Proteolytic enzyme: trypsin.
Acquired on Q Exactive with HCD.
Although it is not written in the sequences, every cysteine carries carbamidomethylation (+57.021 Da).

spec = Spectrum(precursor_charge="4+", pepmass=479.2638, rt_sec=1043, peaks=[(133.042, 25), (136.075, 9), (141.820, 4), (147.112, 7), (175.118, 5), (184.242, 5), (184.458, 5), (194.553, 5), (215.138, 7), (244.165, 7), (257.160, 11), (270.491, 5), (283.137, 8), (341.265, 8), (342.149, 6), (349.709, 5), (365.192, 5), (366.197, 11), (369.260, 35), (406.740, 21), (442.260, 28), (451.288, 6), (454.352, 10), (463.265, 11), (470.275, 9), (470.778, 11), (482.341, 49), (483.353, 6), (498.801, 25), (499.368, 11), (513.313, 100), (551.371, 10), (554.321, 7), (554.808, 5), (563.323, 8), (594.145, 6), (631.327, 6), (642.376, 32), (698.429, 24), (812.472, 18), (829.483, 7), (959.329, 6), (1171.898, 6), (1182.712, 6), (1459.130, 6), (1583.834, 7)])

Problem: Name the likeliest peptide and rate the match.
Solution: RLVLCM(ox)ELANGKPQIR 99%

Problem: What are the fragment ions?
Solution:
mz,ion
133.042,immonium C(cam)
175.118,y1
257.160,y4^2+
341.265,a3
369.260,b3
406.740,y7^2+
442.260,y8^2+
454.352,a4
463.265,parent-CH4SO^4+
482.341,b4
498.801,y9^2+
513.313,y4
554.321,y10-H2O^2+
554.808,y10-NH3^2+
563.323,y10^2+
642.376,b5
698.429,y6
812.472,y7